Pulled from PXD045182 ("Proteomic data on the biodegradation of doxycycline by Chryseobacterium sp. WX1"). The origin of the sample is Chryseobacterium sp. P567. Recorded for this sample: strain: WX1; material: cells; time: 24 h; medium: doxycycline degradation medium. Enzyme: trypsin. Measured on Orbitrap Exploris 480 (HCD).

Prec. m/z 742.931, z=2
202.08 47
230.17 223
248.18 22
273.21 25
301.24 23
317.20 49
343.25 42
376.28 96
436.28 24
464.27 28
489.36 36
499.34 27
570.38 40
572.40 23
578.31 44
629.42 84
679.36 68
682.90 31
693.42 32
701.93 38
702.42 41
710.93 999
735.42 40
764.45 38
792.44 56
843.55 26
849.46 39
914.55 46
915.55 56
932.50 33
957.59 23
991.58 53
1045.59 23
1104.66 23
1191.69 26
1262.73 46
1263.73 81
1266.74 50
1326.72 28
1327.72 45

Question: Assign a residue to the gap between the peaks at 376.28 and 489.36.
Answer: That is a gap of 113.08, so it matches leucine or isoleucine (L/I) (residue mass 113.08).

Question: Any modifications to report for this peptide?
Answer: Yes, a TMT 6/10/11-plex tag on the N-terminus, oxidation on M7 and a TMT 6/10/11-plex tag on K9.

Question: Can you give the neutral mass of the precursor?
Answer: Multiplying (m/z − 1.00728) by 2 gives a neutral mass of 1483.847 Da.

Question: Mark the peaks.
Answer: {"y1": 376.28, "y2": 489.36, "y4": 693.42, "b1": 317.20, "b2": 464.27, "b3": 578.31, "b4": 679.36, "b5": 792.44, "b6": 849.46, "y3-CH4SO": 572.40, "y4-CH4SO": 629.42, "y6-CH4SO": 843.55, "y7-CH4SO": 957.59, "y8-CH4SO": 1104.66, "b7-CH4SO": 932.50, "b8-CH4SO": 1045.59, "a2": 436.28, "a5": 764.45, "precursor-CH4SO++": 710.93, "whole tag": 230.17}

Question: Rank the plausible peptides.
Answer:
1) [+229.1629]-SFNTIGM[+15.9949]IK[+229.1629] (prob. 0.99)

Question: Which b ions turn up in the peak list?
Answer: b1, b2, b3, b4, b5 and b6.